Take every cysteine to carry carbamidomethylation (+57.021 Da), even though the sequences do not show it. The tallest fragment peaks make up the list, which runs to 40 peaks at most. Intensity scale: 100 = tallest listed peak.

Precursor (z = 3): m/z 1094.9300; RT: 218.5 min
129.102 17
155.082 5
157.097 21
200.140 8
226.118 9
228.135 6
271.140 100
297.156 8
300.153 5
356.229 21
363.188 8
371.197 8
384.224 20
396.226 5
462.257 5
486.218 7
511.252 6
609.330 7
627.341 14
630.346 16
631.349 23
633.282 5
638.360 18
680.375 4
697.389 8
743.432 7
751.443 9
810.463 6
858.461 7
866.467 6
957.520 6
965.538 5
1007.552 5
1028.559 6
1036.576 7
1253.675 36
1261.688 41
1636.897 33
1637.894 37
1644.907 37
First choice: FLVTEVENGGSLGSKKGVNLPGAAVDLPAVSEK (very likely, 90%)
PTMs: none | Formula: C145H240N38O48 | Calculated mass: 3281.7507 Da | Matched intensity: 56% | Bonds covered: 9 of 32 | Source protein: Pyruvate kinase PKM (PKM, P14618) | Position in protein: 192-224 | Order not fixed by the main ion series: F1-K16, G17-L20, P21-A23, P28-A29, S31-K33
Annotated peaks:
129.102 17 y(1)-H2O
155.082 5 ?
157.097 21 ?
200.140 8 ?
226.118 9 internal PGA
228.135 6 ?
271.140 100 internal GVN
297.156 8 internal PGAA
300.153 5 ?
356.229 21 ?
363.188 8 y(3)
371.197 8 ?
384.224 20 internal GVNL
396.226 5 internal PGAAV
462.257 5 y(4)
486.218 7 ?
511.252 6 internal PGAAVD
609.330 7 ?
627.341 14 y(13)²⁺
630.346 16 y(6)
631.349 23 ?
633.282 5 ?
638.360 18 ?
680.375 4 ?
697.389 8 ?
743.432 7 y(7)
751.443 9 ?
810.463 6 ?
858.461 7 y(8)
866.467 6 ?
957.520 6 y(9)
965.538 5 ?
1007.552 5 ?
1028.559 6 y(10)
1036.576 7 ?
1253.675 36 y(13)
1261.688 41 ?
1636.897 33 y(17)
1637.894 37 y(17)+i
1644.907 37 ?

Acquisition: The specimen is from Homo sapiens. Sample details: material: formalin-fixed paraffin-embedded tumor tissue; clinical group: diffuse large B-cell lymphoma; mixed: patient tumor and super-SILAC cell line standard; extract: tryptic peptides, strong anion exchange fractionation. Fragmentation method: HCD.